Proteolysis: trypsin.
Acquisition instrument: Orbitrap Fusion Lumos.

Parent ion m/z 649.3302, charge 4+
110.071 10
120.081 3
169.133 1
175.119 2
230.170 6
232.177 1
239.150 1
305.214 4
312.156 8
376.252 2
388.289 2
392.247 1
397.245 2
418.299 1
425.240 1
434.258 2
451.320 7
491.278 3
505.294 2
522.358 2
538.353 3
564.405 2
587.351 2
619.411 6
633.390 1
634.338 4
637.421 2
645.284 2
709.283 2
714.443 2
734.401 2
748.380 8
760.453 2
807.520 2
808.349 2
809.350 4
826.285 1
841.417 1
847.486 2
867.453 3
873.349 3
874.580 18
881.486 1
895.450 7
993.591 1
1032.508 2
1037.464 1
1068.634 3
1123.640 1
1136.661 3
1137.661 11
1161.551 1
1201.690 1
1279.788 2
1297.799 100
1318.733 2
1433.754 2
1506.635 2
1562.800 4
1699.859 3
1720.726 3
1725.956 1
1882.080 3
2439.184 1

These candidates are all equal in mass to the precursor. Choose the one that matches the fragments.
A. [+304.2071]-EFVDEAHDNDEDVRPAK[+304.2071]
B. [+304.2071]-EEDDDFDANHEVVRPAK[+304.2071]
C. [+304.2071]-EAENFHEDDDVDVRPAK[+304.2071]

Option C, [+304.2071]-EAENFHEDDDVDVRPAK[+304.2071].

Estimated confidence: 0.99
Fragment matches:
874.580 y5
110.071 imm(H)
748.380 b4
895.450 b5
451.320 y1
619.411 y3
305.214 whole tag
1562.800 y11
634.338 b3
1720.726 b12
120.081 imm(F)
1699.859 y12
867.453 a5
434.258 b1
1032.508 b6
1433.754 y10
505.294 b2
522.358 y2
1318.733 y9
1506.635 b10
1161.551 b7